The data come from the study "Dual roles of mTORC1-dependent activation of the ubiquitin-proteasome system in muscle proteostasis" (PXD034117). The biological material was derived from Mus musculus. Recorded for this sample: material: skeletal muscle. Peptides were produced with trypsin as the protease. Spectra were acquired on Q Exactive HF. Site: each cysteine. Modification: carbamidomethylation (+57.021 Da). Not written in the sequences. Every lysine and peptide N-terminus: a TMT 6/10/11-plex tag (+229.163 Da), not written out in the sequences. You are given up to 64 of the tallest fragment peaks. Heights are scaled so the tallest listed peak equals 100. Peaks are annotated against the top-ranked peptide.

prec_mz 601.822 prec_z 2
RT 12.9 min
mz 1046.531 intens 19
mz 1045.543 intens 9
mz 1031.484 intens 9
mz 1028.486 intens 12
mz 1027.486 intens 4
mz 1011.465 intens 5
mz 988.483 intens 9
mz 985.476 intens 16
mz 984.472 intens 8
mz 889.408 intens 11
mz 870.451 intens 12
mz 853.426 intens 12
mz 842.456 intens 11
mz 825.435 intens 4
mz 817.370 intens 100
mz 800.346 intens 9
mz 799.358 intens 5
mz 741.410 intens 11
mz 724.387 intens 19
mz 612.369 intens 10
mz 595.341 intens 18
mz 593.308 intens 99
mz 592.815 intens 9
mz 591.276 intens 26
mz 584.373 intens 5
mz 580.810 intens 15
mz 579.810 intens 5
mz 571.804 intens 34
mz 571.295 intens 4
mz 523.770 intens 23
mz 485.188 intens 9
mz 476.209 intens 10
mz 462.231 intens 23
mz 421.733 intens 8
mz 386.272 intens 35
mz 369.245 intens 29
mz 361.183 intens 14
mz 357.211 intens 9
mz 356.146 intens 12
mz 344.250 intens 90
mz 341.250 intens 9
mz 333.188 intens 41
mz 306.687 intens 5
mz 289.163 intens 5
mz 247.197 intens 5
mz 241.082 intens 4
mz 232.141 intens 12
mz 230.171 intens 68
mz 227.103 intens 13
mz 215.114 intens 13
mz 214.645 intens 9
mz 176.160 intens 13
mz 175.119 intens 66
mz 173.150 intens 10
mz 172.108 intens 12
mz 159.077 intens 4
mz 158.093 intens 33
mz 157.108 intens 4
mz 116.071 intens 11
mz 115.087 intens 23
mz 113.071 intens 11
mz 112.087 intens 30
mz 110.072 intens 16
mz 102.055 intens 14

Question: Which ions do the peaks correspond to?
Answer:
102.055,immonium E
112.087,immonium R-NH3
157.108,y1-H2O+
158.093,y1-NH3+
159.077,int(TG)
175.119,y1+
215.114,y2-NH3+
227.103,int(PE)
230.171,cleaved tag
232.141,y2+
333.188,y3+
356.146,int(PEE)
386.272,b1+
462.231,y4+
485.188,int(PEEE)
584.373,a3+
591.276,y5+
592.815,parent-H2O++
593.308,parent-NH3++
595.341,b3-NH3+
612.369,b3+
724.387,b4-NH3+
741.410,b4+
799.358,y7-H2O+
800.346,y7-NH3+
817.370,y7+
842.456,a5+
853.426,b5-NH3+
870.451,b5+

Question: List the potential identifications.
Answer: RPEEETGR (99%)